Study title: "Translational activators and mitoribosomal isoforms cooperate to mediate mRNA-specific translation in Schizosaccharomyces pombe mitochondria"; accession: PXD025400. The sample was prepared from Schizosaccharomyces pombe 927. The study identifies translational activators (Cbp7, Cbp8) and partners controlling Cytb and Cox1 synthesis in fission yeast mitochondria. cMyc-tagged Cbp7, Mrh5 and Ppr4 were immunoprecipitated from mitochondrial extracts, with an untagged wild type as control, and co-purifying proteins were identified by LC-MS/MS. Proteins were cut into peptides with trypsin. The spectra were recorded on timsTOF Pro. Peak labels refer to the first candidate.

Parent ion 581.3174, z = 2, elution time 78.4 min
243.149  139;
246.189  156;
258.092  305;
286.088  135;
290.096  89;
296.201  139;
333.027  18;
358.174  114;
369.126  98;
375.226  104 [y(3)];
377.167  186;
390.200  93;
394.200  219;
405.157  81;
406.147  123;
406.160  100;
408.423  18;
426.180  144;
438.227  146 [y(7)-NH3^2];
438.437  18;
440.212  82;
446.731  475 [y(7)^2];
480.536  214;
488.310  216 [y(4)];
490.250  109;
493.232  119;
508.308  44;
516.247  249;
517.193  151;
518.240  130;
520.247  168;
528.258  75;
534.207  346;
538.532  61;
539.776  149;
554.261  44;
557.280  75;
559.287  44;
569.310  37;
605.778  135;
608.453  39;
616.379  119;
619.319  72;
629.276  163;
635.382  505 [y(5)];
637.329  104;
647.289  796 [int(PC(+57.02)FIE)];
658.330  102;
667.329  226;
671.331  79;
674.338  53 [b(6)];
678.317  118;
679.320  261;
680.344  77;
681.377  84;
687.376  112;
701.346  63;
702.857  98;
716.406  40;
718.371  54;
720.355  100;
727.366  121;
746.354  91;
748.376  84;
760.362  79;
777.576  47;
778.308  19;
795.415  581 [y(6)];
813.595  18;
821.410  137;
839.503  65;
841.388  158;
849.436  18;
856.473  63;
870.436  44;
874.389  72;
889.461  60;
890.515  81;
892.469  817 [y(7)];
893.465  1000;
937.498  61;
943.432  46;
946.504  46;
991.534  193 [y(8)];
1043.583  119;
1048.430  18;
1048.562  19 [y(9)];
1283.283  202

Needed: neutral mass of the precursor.
Take the m/z, subtract 1.00728, multiply what remains by 2, and you get 1160.620 Da.

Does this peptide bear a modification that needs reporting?
Yes, it carries carbamidomethylation on C5.

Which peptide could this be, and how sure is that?
LGVPC(+57.02)FIEVK [0.99]